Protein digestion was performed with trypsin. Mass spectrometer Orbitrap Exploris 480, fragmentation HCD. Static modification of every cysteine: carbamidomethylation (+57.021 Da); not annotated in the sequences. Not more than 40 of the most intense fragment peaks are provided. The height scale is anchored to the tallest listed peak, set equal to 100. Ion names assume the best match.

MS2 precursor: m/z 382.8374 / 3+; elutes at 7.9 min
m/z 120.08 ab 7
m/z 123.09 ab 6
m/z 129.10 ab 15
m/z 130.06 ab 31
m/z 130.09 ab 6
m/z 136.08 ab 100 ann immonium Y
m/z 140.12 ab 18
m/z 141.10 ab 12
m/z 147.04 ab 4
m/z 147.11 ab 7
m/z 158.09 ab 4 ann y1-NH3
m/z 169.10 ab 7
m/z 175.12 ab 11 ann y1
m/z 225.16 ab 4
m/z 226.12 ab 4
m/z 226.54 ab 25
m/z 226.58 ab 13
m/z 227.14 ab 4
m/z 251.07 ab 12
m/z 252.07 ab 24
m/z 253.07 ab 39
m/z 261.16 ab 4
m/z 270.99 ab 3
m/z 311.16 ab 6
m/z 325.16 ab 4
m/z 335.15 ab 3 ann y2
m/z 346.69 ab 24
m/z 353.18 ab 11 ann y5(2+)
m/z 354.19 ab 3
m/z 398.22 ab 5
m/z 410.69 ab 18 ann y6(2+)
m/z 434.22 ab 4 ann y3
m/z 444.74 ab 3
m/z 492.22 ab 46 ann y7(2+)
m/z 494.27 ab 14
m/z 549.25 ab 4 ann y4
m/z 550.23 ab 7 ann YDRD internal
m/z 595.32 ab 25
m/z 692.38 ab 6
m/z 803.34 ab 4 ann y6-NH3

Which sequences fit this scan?
YYDRDVCR
Reliability: 99%

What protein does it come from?
LUC7 related protein (UNE6, A0A1I9LRM4), residues 105 to 112; it is shared, with other genes numbering 11.

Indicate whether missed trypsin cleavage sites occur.
1, after R4.

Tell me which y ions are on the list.
y1, y2, y3, y4, y5, y6 and y7.

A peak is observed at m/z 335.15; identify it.
m/z 335.15 is due to y2, that is, the last 2 residues (CR), charge 1+.